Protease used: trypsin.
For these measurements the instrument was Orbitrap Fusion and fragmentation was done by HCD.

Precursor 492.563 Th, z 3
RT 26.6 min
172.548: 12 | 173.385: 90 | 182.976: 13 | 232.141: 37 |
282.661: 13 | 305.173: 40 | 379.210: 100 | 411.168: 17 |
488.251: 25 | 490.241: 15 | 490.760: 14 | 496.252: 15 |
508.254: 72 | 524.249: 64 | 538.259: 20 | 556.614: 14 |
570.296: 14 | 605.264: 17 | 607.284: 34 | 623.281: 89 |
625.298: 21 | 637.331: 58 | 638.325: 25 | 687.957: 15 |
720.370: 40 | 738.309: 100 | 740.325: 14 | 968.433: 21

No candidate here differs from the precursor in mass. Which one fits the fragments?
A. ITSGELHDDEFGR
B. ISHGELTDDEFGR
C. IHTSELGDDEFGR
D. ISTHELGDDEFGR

B, which is ISHGELTDDEFGR. Matched b and y ion counts: 6 for A, 8 for B, 6 for C and 6 for D.

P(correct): 99%
Peaks accounted for: 232.141 -> y2+; 379.210 -> y3+; 508.254 -> y4+; 623.281 -> y5+; 738.309 -> y6+; 524.249 -> b5+; 637.331 -> b6+; 968.433 -> b9+; 490.241 -> y4-H2O+; 605.264 -> y5-H2O+; 720.370 -> b7-H2O+; 496.252 -> a5+